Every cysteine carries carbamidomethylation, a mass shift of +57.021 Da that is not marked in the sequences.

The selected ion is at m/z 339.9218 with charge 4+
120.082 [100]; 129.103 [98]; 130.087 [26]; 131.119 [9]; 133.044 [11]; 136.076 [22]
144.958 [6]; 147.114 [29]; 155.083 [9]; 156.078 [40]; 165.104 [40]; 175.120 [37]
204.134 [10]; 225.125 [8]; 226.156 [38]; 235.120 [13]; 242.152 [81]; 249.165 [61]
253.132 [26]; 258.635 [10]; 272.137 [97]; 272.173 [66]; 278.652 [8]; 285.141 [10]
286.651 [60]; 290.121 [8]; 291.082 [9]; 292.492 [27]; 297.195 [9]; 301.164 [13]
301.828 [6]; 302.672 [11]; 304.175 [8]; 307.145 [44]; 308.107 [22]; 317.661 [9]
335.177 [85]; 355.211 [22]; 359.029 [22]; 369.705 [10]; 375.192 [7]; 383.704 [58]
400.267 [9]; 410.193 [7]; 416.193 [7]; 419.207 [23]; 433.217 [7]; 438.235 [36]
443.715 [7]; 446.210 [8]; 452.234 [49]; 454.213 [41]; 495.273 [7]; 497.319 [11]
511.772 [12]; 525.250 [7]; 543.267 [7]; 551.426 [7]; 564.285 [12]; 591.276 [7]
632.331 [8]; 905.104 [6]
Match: RN(+0.98)GSRPPHFCK
Estimated confidence: 0.98
Matched intensity: 53% | Neutral mass: 1355.658 Da | Stretches of unproven order: R1-N2, G3-S4
Assigned peaks:
imm(F)	120.082
y1-18	129.103
b2	272.137
b6^2	335.177
b5^2	286.651
b7^2	383.704
b8^2	452.234
y2	307.145
y3	454.213
b3-18^2	156.078
y1	147.114
y1-17	130.087
int. FC	308.107
a3	301.164
int. PH	235.120
imm(C(cam))	133.044
y2-17	290.121
b4	416.193
y4	591.276
y9^2	543.267
b7-17^2	375.192
b8-17^2	443.715
b8^3	301.828

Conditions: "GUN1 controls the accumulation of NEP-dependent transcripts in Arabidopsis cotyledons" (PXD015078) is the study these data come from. The biological source of the sample is Arabidopsis thaliana. Sample details: strain: Col-0; genotype: wild type; material: seedlings (cotyledons); treatment: lincomycin; time: 6 days after sowing; extract: soluble protein fraction. The enzyme used for digestion was trypsin. What were the spectra measured on? Q Exactive.